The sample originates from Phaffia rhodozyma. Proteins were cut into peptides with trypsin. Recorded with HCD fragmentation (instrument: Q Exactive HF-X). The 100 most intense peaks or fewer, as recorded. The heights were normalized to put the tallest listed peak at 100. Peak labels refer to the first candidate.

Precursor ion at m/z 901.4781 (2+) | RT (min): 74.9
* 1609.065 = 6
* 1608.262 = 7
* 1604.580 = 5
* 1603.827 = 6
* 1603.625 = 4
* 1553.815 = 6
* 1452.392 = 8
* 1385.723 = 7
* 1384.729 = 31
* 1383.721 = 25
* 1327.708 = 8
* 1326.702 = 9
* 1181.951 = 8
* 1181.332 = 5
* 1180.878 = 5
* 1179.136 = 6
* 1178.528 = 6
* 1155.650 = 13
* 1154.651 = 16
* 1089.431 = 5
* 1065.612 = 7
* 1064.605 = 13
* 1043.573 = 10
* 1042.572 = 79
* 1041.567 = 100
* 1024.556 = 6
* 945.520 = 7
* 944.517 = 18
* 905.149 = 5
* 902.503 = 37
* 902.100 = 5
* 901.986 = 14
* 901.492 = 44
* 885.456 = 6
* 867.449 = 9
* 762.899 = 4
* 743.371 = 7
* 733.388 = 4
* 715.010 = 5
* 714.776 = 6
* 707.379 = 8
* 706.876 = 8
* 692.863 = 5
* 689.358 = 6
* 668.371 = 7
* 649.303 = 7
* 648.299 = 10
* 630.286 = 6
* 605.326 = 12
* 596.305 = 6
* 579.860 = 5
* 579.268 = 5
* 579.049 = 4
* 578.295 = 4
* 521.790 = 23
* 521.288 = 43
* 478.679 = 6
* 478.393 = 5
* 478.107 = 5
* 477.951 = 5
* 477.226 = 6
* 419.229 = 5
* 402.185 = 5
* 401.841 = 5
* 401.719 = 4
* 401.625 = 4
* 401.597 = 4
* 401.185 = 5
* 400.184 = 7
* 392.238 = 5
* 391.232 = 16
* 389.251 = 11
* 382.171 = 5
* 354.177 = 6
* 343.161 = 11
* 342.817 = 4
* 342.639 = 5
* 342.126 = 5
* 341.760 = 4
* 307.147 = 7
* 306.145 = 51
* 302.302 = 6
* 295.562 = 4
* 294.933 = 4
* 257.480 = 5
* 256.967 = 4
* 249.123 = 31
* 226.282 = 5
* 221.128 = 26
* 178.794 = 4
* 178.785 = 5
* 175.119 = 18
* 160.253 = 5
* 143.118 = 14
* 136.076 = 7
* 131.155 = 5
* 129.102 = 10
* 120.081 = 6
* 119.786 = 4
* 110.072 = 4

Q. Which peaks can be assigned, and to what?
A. y1 at 175.119, y3 at 389.251, y5 at 605.326, y7 at 944.517, y8 at 1041.567, y8^2+ at 521.288, y9 at 1154.651, y11 at 1326.702, y12 at 1383.721, y14 at 1553.815, b2 at 249.123, b3 at 306.145, b4 at 419.229, b7 at 648.299, b7-H2O at 630.286, b8-H2O at 743.371, a2 at 221.128, a4 at 391.232, internal IGGD at 343.161, imm. F at 120.081, b3 isotope at 307.147, a4 isotope at 392.238, y8^2+ isotope at 521.790, b7 isotope at 649.303, y7 isotope at 945.520, y8 isotope at 1042.572, y8 2nd isotope at 1043.573, y9 isotope at 1155.650, y11 isotope at 1327.708, y12 isotope at 1384.729, y12 2nd isotope at 1385.723

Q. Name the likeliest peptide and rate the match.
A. TFGIGGDLPPK[+114.0429]TDLTR (prob. 99%)

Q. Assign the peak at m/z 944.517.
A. You are looking at y7 at m/z 944.517, which corresponds to the last 7 residues (PKTDLTR), charge 1+.

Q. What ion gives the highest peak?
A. m/z: 1041.567 | Ion: y8 | Description: the last 8 residues (PPKTDLTR), charge 1+